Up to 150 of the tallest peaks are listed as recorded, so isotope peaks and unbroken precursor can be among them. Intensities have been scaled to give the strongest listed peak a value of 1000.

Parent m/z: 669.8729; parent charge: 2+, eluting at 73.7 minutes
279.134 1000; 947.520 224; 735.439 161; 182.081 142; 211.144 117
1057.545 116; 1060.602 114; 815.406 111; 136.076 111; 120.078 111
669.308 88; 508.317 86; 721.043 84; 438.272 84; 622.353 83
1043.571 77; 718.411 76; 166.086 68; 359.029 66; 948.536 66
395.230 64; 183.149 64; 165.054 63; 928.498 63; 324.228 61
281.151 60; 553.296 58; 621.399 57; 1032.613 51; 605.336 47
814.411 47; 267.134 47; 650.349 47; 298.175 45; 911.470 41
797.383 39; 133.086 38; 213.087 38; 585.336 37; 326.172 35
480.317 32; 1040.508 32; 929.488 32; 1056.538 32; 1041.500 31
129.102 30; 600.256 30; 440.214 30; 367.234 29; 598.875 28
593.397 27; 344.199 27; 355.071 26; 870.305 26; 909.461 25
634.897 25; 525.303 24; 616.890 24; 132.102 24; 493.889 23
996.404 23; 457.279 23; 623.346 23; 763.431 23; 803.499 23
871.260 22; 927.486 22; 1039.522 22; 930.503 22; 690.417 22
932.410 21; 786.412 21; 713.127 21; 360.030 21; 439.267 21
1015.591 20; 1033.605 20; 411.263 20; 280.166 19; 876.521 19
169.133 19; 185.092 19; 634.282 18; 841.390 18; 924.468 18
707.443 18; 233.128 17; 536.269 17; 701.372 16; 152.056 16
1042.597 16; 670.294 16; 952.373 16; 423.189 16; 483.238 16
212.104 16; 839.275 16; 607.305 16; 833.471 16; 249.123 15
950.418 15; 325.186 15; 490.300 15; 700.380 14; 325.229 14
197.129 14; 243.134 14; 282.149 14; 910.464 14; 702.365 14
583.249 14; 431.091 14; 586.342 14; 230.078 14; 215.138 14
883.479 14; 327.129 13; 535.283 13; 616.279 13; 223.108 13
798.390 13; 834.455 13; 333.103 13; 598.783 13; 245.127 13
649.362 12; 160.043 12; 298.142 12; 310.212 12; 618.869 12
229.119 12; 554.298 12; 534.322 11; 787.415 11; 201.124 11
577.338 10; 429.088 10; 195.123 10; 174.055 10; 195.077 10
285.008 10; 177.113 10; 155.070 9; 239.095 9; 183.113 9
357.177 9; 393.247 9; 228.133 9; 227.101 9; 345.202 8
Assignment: LPSPILNPDIPY
Certainty: 99%
Monoisotopic mass: 1337.7231 Da; Share of listed intensity explained: 52%; Bond coverage: 9 of 11; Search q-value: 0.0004; Source protein: Aldehyde dehydrogenase X, mitochondrial (ALDH1B1, P30837); Location: 25-36; Protein's organism: Homo sapiens; Neutral mass: 1337.731 Da; Residues whose order the peaks leave open: L1-P2, P8-D9
Peak annotations: 279.13: y_2+, 947.52: b_9+, 735.44: b_7+, 182.08: y_1+, 211.14: b_2+, 1060.60: b_10+, 136.08: imm Y, 508.32: b_5+, 438.27: internal-PILN, 622.35: internal-PSPILN, 1043.57: b_10-NH3+, 718.41: b_7-NH3+, 395.23: b_4+, 183.15: a_2+, 324.23: internal-PIL, 621.40: b_6+, 1032.61: a_10+, 650.35: internal-PILNPD, 298.18: b_3+, 213.09: internal-PD, 326.17: internal-PDI, 480.32: a_5+, 440.21: internal-LNPD, 367.23: a_4+, 927.49: y_8-NH3+, 411.26: internal-SPIL, 280.17: b_3-H2O+, 185.09: internal-PS, 707.44: a_7+, 1042.60: b_10-H2O+, 212.10: internal-NP, 325.19: internal-LNP, 490.30: b_5-H2O+, 325.23: internal-PIL isotope, 327.13: internal-NPD, 229.12: internal-DI, 201.12: internal-DI-CO, 228.13: internal-LN
Looks chimeric with: FPVLQDNLEVY (2+), giving 245.13: b_2+, 281.15: y_2+, 344.20: b_3+, 457.28: b_4+, 585.34: b_5+, 814.41: b_7+, 1056.54: b_9+

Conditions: Species: Homo sapiens. Conditions of this sample: strain: C1R.B*35:01; material: B-lymphoblastoid cells; genotype: transfected with HLA-B*35:01; treatment: uninfected; extract: HLA class I peptides immunopurified with W6/32 antibody; fraction: pool 9. Enzyme field: none; sample not digested. The measurements were made on Q Exactive.